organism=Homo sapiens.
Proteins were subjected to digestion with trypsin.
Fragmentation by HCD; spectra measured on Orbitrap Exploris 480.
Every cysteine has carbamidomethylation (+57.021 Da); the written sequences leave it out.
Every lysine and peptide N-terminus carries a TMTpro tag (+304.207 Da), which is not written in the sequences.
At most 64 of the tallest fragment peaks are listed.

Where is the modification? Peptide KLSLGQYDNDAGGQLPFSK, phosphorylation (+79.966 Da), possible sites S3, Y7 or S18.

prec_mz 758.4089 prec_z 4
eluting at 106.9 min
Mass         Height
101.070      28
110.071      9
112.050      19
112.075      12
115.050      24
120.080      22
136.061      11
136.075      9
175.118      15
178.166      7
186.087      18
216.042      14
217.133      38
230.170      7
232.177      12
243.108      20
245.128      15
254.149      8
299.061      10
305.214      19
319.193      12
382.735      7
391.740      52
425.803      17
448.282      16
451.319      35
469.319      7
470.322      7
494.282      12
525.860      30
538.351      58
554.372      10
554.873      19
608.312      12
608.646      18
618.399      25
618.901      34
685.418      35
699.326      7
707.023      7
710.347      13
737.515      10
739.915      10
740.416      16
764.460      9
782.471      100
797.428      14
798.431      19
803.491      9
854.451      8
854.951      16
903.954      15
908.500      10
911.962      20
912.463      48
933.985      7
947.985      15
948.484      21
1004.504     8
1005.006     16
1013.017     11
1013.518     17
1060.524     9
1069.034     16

It is Y7, and not S3, that fits b4++ at 525.860, b5++ at 554.372 and b6++ at 618.399. It is Y7, and not S18, that fits y4++ at 391.740, y2 at 538.351 and y4 at 782.471. The modification is located at Y7, i.e. KLSLGQY(ph)DNDAGGQLPFSK.

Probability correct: 99%
Marked peaks: 101.070 immonium Q; 115.050 int. GG; 120.080 immonium F; 136.075 immonium Y; 186.087 int. GQ; 216.042 immonium Y(ph); 217.133 int. PF-CO; 243.108 int. GGQ; 245.128 int. PF; 305.214 tag ion; 382.735 y4-H2O++; 391.740 y4++; 425.803 b2++; 448.282 y5++; 451.319 y1; 469.319 b3++; 525.860 b4++; 538.351 y2; 554.372 b5++; 618.399 b6++; 618.901 b6++ 13C; 685.418 y3; 737.515 b1; 739.915 b7++; 740.416 b7++ 13C; 764.460 y4-H2O; 782.471 y4; 797.428 b8++; 854.451 b9++; 854.951 b9++ 13C; 911.962 b10++; 1004.504 b13++; 1005.006 b13++ 13C